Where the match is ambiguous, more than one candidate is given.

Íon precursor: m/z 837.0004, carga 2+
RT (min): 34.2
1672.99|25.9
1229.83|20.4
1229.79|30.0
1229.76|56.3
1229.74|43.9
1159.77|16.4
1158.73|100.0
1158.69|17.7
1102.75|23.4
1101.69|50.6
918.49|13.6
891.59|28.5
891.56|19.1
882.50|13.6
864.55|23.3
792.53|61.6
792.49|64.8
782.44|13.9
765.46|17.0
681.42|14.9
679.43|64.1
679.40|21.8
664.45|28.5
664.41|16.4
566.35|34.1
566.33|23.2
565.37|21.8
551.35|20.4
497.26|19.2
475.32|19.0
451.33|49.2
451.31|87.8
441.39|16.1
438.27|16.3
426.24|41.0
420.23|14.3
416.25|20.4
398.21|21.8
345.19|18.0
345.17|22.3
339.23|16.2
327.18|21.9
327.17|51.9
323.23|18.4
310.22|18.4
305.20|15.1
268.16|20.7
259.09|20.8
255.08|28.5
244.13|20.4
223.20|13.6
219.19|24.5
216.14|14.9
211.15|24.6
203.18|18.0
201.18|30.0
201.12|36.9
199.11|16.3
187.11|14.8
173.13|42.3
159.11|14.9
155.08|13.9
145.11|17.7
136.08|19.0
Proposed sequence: TVSGVAGPLVILDK[iTRAQ8plex]
Match confidence: 0.99
Lower-ranked matches: none
PTMs: an iTRAQ 8-plex tag on K14
Monoisotopic mass: 1672.0078 Da
Error: -12.9 ppm
Share of listed intensity explained: 31%
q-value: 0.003
Residues whose order the peaks leave open: T1-V2, S3-G4, G7-L9
Annotated peaks: 1158.73 = y8 | 679.43 = y3 | 792.53 = y4 | 327.17 = b4-H2O | 451.33 = y1 | 426.24 = b5-H2O | 201.12 = b2 | 566.35 = y2 | 1229.79 = y9 | 891.59 = y5 | 345.17 = b4 | 244.13 = int. VSG | 782.44 = b9

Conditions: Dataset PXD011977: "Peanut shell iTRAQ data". The material is from Arachis hypogaea. Experimental condition: run type: fraction series; material: shell; extract: high-pH reversed-phase peptide fraction; itraq channels: mixed treatment conditions. Enzyme used for proteolysis: trypsin. The mass spectrometer used for acquisition was TripleTOF 5600.